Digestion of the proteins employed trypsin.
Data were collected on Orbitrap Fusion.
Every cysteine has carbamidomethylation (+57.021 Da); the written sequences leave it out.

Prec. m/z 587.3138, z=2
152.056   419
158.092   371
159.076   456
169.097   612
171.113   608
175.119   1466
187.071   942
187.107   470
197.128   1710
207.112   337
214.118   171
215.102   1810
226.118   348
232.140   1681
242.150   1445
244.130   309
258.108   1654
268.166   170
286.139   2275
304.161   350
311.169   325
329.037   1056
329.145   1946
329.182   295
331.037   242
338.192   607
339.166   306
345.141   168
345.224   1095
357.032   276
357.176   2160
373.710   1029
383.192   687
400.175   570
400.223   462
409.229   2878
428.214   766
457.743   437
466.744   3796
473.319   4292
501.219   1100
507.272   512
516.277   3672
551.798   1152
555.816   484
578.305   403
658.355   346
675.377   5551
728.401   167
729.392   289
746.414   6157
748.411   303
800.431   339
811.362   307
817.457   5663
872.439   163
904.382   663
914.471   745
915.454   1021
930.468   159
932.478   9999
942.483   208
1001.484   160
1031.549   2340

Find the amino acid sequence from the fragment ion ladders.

Charge 2+ and m/z 587.3138 put the neutral mass of the precursor at 1172.613 Da.

Start at 19.018 (water plus a proton) and follow the y series from the C-terminus:
y1 175.119: +156.101 = R
y2 232.140: +57.021 = G
y3 345.224: +113.084 = L/I
y4 473.319: +128.095 = K
y6 675.377: +202.058 = perhaps A + M, or D + S (order unknown)
y7 746.414: +71.037 = A
y8 817.457: +71.043 = A
y9 932.478: +115.021 = D
y10 1031.549: +99.071 = V
Step from the final y ion to the whole peptide (MH+): 142.07 = tentatively A + A

b ladder from the N-terminus, baseline proton = 1.007:
b 242.150: +241.143 = perhaps L/I + Q (order unknown)
b 357.176: +115.026 = D
b 428.214: +71.038 = A
b 942.483: +514.269 = a gap, not read here
(MH+ - H2O) less the final b ion: 213.13 = perhaps G + R, or N + V (order unknown)

Result: [142.07 Da]VDAA[202.058 Da]KLGR, incomplete where a mass is shown. Any L could be I.

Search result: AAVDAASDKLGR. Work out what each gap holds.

142.07 Da is AA, whose residues add up to 142.074.
202.058 Da is SD, whose residues add up to 202.059.
Calculated mass 1172.615 Da; observed 1172.613 Da.

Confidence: 0.99
Fragment annotation: y9 = 932.478 | y7 = 746.414 | y8 = 817.457 | y6 = 675.377 | y4 = 473.319 | y9 2+ = 466.744 | y10 2+ = 516.277 | y8 2+ = 409.229 | y10 = 1031.549 | internal-AVD = 286.139 | b4 = 357.176 | internal-VD = 215.102 | y2 = 232.140 | internal-DAA = 258.108 | y1 = 175.119 | b3 = 242.150 | y11 2+ = 551.798 | y3 = 345.224 | y7 2+ = 373.710 | y9-NH3 = 915.454 | internal-DA = 187.071 | b5 = 428.214 | y9-H2O = 914.471 | internal-AV = 171.113 | y6 2+ = 338.192 | y10-H2O 2+ = 507.272 | internal-VD-CO = 187.107 | y8-H2O 2+ = 400.223 | internal-AS = 159.076 | y9-H2O 2+ = 457.743 | precursor-H2O 2+ = 578.305 | y1-NH3 = 158.092 | y6-NH3 = 658.355 | y8-NH3 = 800.431 | internal-DK = 244.130 | b4-H2O = 339.166 | a4 = 329.182 | y7-NH3 = 729.392 | b10 = 942.483 | internal-DAAS = 345.141 | y7-H2O = 728.401